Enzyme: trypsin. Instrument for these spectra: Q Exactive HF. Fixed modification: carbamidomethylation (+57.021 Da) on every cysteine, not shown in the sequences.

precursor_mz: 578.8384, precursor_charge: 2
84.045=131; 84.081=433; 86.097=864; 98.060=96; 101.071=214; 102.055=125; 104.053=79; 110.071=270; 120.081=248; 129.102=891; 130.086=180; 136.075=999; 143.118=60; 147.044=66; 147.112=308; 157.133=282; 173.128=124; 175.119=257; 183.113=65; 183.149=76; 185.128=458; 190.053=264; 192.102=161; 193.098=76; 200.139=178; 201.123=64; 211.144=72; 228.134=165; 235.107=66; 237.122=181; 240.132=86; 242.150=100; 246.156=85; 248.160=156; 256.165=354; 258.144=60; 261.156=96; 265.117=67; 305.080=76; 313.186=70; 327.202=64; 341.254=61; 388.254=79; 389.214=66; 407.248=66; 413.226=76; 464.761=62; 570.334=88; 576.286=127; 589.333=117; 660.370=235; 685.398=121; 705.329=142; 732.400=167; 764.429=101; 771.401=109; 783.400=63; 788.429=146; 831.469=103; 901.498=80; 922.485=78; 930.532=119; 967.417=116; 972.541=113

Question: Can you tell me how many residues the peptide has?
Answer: It has 11 residues.

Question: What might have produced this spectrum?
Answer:
1) IAALQASIQNK (0.99)

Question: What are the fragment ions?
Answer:
ion	m/z
imm Q-NH3	84.045
imm K-NH3	84.081
imm L/I	86.097
imm Q	101.071
y1-H2O	129.102
y1-NH3	130.086
y1	147.112
a2	157.133
b2	185.128
b3	256.165
y2	261.156
ALQ internal	313.186
y3	389.214
precursor-NH3^2+	570.334
y5	589.333
y6	660.370
y7-NH3	771.401
y7	788.429
y8	901.498
y9	972.541